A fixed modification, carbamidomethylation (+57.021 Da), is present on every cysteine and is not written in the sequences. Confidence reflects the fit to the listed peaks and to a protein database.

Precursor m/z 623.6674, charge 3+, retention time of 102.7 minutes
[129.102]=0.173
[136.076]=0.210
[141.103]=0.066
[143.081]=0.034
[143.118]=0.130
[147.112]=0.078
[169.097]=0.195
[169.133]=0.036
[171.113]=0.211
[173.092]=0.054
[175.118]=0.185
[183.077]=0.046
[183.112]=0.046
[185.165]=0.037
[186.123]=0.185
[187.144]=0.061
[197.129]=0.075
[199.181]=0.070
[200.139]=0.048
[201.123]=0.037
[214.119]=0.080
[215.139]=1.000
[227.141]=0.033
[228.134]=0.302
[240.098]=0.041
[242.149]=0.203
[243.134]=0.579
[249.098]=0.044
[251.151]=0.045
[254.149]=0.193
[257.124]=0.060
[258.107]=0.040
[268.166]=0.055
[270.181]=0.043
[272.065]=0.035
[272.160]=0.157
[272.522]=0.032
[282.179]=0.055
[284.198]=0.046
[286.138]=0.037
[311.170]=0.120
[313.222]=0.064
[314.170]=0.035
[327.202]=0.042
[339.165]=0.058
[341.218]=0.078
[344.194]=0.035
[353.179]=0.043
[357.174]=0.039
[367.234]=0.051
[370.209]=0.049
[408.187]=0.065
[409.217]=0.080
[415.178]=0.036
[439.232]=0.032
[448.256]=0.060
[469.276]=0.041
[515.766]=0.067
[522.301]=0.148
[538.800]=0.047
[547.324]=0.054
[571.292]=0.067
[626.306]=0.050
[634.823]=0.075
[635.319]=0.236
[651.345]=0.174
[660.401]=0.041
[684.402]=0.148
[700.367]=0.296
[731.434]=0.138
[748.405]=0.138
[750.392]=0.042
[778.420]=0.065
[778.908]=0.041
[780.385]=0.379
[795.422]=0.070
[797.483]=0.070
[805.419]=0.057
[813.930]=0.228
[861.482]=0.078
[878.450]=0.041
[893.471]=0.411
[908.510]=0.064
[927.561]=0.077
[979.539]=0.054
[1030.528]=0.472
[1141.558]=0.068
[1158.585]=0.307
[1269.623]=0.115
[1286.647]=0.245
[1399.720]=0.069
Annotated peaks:
y1 +R	175.12
y3 +SF	409.22
y4 +I	522.30
y5 +E	651.35
y6 +E	780.39
y7 +L	893.47
y8 +H	1030.53
y8^2	515.77
y9 +Q	1158.59
y10 +Q	1286.65
y11 +L	1399.72
y11^2	700.37
y13^2 +GV	778.42
y14^2 +A	813.93
y15^2 +E	878.45
b2 +LE	243.13
b3 +A	314.17
y9-NH3	1141.56
y10-NH3	1269.62
y10-H2O^2	634.82
y10-NH3^2	635.32
y14-NH3^2	805.42
b4-H2O	353.18
a2	215.14
int(IS-H2O)	183.11
int(IS)	201.12
int(AGV)	228.13
int(EAG-H2O)	240.10
int(LQ)	242.15
int(HL)	251.15
int(QQ)	257.12
int(EAG)	258.11
int(GVL)	270.18
int(VLQ)	341.22
int(EAGV)	357.17
int(LQQ)	370.21
int(VLQQ)	469.28
Candidate sequences:
  LEAGVLQQHLEEISFR, 99%
PTMs: none
Mass error: +0.6 ppm
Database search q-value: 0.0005

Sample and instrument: Experimental condition: organism: human gut metagenome; material: feces. Digestion of the proteins employed trypsin. The instrument in this experiment was Q Exactive HF.